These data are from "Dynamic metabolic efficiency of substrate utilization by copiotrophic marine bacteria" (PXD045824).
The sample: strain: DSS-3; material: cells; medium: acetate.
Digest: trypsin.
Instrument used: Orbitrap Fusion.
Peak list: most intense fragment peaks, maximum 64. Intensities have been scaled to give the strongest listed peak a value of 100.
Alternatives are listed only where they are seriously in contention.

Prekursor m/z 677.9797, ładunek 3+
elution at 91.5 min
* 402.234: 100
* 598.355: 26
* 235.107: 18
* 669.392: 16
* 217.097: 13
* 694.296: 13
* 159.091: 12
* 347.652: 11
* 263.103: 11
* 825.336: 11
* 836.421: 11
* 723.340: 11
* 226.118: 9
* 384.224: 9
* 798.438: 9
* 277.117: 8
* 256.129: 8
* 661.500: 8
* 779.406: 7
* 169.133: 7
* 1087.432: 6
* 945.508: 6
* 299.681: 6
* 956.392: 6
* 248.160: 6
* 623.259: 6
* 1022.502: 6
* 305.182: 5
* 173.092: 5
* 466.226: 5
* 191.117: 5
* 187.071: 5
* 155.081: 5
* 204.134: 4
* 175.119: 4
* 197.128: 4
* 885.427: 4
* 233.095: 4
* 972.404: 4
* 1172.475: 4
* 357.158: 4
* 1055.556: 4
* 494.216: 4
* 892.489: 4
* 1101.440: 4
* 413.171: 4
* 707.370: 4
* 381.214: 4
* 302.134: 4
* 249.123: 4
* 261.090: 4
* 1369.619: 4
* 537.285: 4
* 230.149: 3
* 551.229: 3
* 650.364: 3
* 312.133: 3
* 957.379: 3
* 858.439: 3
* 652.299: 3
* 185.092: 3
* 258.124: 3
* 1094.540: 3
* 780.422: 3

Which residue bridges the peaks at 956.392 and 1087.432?
The spacing of 131.040 matches methionine (M), whose residue mass is 131.040.

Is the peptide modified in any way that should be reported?
The answer is no.

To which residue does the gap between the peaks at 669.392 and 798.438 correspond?
That is a gap of 129.046, so it matches glutamate (E) (residue mass 129.043).

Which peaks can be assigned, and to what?
248.160 -> y(2) +TK; 305.182 -> y(3) +G; 402.234 -> y(4) +P; 598.355 -> y(6) +PV; 299.681 -> y(6)++; 669.392 -> y(7) +A; 798.438 -> y(8) +E; 945.508 -> y(9) +F; 885.427 -> y(16)++; 263.103 -> b(2) +FD; 956.392 -> b(8); 1087.432 -> b(9) +M; 230.149 -> y(2)-H2O; 384.224 -> y(4)-H2O; 780.422 -> y(8)-H2O; 235.107 -> a(2); 155.081 -> internal PG; 169.133 -> internal PV-CO; 197.128 -> internal PV; 226.118 -> internal PQ; 249.123 -> internal FE-CO; 256.129 -> internal PGT; 277.117 -> internal FE; 357.158 -> internal PQM; 494.216 -> internal PQMH; 623.259 -> internal PQMHE; 694.296 -> internal PQMHEA

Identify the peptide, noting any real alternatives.
FDPQMHEAMFEAPVPGTK, high

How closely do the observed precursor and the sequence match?
By calculation the m/z is 677.9816, which means an error of -2.8 ppm.

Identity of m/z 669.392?
Identity of m/z 669.392: y(7) - the last 7 residues (APVPGTK), charge 1+.

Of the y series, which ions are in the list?
y2, y3, y4, y6, y7, y8, y9 and y16.